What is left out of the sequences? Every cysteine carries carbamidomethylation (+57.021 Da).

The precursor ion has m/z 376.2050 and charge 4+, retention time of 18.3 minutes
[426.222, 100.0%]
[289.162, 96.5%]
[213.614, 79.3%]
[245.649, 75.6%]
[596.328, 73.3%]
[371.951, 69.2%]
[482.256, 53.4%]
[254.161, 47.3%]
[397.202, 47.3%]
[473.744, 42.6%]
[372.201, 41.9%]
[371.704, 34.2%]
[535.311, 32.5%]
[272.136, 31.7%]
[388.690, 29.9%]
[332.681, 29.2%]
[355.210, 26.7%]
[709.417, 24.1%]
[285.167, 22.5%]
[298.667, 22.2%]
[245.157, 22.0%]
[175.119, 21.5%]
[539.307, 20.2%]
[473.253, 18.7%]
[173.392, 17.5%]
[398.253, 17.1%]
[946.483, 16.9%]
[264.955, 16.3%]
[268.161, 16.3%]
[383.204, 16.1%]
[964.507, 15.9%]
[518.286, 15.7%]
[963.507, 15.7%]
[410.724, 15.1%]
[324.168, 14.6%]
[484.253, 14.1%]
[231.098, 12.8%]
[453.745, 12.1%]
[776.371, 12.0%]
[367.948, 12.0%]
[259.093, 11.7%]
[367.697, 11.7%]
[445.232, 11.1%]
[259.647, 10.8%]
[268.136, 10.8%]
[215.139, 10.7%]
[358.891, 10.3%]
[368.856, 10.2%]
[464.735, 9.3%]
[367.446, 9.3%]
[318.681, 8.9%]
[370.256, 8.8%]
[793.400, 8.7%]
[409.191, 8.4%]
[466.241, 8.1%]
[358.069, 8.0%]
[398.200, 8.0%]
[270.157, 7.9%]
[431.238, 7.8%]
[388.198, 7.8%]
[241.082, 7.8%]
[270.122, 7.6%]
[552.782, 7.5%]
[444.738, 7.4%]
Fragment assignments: {"175.119": "y_1", "289.162": "y_2", "426.222": "y_3", "213.614": "y_3++", "539.307": "y_4", "270.157": "y_4++", "596.328": "y_5", "298.667": "y_5++", "709.417": "y_6", "355.210": "y_6++", "484.253": "y_8++", "552.782": "y_9++", "368.856": "y_9+++", "285.167": "b_2", "398.253": "b_3", "535.311": "b_4", "268.161": "b_4++", "332.681": "b_5++", "793.400": "b_6", "397.202": "b_6++", "453.745": "b_7++", "963.507": "b_8", "482.256": "b_8++", "272.136": "y_2-NH3", "409.191": "y_3-NH3", "518.286": "b_4-NH3", "259.647": "b_4-NH3++", "324.168": "b_5-NH3++", "776.371": "b_6-NH3", "388.198": "b_6-H2O++", "388.690": "b_6-NH3++", "444.738": "b_7-H2O++", "445.232": "b_7-NH3++", "946.483": "b_8-NH3", "473.253": "b_8-H2O++", "473.744": "b_8-NH3++", "370.256": "a_3", "371.704": "p-H2O++++", "371.951": "p-NH3++++", "231.098": "int. EQ[Deamidated]-CO", "241.082": "int. EQ[Deamidated]-H2O", "259.093": "int. EQ[Deamidated]", "372.201": "p-NH3++++ isotope", "964.507": "b_8 isotope"}
Suggested sequence: QRLHEQ[Deamidated]LGLHNR
How sure: 99%
PTMs: deamidation on Q6; Matched intensity: 78%; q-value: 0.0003; Source protein: Uncharacterized protein (FEAC_25860, A0A0D8FRA9); Organism: Ferrimicrobium acidiphilum; Measured neutral mass: 1500.791 Da

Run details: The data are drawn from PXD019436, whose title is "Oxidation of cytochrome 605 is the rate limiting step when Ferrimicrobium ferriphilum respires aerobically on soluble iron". Source species: Ferrimicrobium acidiphilum DSM 19497. Recorded for this sample: run type: fraction series; strain: DSM 19497; material: cells; fraction: basic reverse phase fraction 07. Digestion of the proteins employed trypsin. Acquisition: HCD on Orbitrap Fusion.